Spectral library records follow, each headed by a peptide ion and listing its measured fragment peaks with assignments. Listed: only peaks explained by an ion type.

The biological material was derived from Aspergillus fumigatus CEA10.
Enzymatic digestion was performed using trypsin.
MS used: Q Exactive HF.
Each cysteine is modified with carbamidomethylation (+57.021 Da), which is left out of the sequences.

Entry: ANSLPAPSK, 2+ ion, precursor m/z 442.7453
130.086 29 y1-17
147.114 26 y1
186.088 36 b2
331.197 100 y3
499.288 66 y5
699.400 24 y7
Estimated confidence: 98%

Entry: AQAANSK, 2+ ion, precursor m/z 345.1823
129.102 73 y1-18
130.086 31 y1-17
147.112 34 y1
183.076 63 b2-17
200.103 50 b2
234.145 67 y2
348.185 42 y3
419.227 33 y4
473.236 23 y5-17
490.262 100 y5
Estimated confidence: 99%

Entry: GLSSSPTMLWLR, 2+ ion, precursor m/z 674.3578
143.118 100 a2
147.075 4 int(SS-28)
157.061 20 int(SS-18)
157.097 5 int(SP-28)
158.093 4 y1-17
159.091 13 imm. W
171.113 49 b2
173.128 4 int(LS-28)
175.071 9 int(SS)
175.119 30 y1
185.091 3 int(SP)
199.107 6 int(PT)
201.123 7 int(LS)
240.133 15 b3-18
258.145 15 b3
271.177 3 y2-17
288.204 13 y2
312.138 4 int(PTM-18)
327.167 6 b4-18
330.149 8 int(PTM)
414.202 3 b5-18
443.231 6 int(PTML)
457.258 6 y3-17
474.281 22 y3
587.363 13 y4
718.407 17 y5
819.459 17 y6
898.491 5 y7-18
916.507 92 y7
1003.546 26 y8
1090.568 19 y9
1177.597 21 y10
Estimated confidence: 99%